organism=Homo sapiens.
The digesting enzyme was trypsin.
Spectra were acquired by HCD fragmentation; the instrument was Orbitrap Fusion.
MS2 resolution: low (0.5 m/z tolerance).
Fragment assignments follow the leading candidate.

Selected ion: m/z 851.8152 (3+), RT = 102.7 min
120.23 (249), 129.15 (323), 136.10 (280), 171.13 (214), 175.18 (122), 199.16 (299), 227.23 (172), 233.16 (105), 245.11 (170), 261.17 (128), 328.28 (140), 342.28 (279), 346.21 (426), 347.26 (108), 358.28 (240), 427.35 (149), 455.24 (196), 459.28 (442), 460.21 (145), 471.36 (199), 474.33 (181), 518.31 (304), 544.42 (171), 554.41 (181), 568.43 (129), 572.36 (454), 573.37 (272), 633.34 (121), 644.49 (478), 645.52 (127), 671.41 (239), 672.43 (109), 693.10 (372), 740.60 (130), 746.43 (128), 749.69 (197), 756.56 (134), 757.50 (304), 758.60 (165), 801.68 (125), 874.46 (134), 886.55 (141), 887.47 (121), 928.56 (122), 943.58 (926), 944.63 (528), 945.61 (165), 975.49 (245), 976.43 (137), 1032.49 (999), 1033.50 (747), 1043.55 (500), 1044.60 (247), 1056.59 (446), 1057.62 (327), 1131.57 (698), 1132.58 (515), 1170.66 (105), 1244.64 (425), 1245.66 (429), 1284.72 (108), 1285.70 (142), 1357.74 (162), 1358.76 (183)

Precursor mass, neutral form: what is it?
2552.424 Da, i.e. (m/z − 1.00728) × 3.

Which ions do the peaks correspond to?
| m/z | ion |
|---|---|
| 171.13 | b3^2 |
| 175.18 | y1 |
| 474.33 | y4 |
| 573.37 | y5 |
| 644.49 | y6 |
| 645.52 | y6 iso1 |
| 693.10 | b12^2 |
| 749.69 | b13^2 |
| 757.50 | y7 |
| 758.60 | y7 iso1 |
| 886.55 | y8 |
| 928.56 | y17^2 |
| 943.58 | y9 |
| 944.63 | y9 iso1 |
| 1043.55 | b9 |
| 1044.60 | b9 iso1 |
| 1056.59 | y10 |
| 1057.62 | y10 iso1 |
| 1284.72 | y12 |

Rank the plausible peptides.
#1 KVLDKNMTIPEDILGEIAVSIVR | confident, 99%

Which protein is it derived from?
Dual specificity mitogen-activated protein kinase kinase 3 (MAP2K3, P46734), residues 153 to 175.

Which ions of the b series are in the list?
b3, b9, b12 and b13.

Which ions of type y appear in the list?
y1, y4, y5, y6, y7, y8, y9, y10, y12 and y17.